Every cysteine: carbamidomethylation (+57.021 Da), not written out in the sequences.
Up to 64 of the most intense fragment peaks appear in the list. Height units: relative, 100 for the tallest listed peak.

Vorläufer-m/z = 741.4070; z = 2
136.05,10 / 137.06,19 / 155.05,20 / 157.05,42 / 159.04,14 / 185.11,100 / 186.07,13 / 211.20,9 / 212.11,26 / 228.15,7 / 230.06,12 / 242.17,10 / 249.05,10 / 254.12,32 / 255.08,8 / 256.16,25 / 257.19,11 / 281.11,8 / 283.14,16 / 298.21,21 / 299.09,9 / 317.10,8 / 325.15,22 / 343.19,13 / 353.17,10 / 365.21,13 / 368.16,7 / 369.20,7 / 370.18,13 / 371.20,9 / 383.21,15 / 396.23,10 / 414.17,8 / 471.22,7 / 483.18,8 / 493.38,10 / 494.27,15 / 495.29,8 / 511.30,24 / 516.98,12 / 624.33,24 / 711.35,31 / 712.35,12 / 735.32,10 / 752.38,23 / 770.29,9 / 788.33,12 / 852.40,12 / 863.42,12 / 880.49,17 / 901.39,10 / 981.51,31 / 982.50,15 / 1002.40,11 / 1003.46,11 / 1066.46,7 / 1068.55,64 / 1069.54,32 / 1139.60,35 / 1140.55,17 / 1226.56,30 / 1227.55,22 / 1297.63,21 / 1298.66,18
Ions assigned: 185.11 [b2]; 1068.55 [y9]; 157.05 [a2]; 1139.60 [y10]; 1069.54 [y9 isotope]; 254.12 [y2]; 981.51 [y8]; 1226.56 [y11]; 256.16 [b3]; 624.33 [y5]; 511.30 [y4]; 752.38 [y6]; 325.15 [b4-H2O]; 1227.55 [y11 isotope]; 1297.63 [y12]; 155.05 [y1]; 137.06 [y1-H2O]; 1298.66 [y12 isotope]; 1140.55 [y10 isotope]; 880.49 [y7]; 494.27 [y4-NH3]; 383.21 [y3]; 982.50 [y8 isotope]; 365.21 [y3-H2O]; 343.19 [b4]; 863.42 [y7-NH3]; 735.32 [y6-NH3]; 396.23 [b5-H2O]; 414.17 [b5]; 483.18 [b6-H2O]; 228.15 [a3]
Proposed sequence: LAASASTQQLQEVK[+8.0142] (confidence 99%)
Modifications: a heavy SILAC label on K14 | Elemental formula: C56[13C]6H108N16[15N]2O23 | Share of listed intensity explained: 66% | Protein match: Kinesin-like protein KIF20A (KIF20A, O95235) | Residues: 680-693 | Neutral mass: 1480.799 Da

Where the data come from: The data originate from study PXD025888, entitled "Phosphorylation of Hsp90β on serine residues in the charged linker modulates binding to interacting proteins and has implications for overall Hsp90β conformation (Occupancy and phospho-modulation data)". The analysed material came from Homo sapiens. Data were collected on Orbitrap Fusion. Low-resolution MS/MS; allow 0.5 m/z on fragment masses.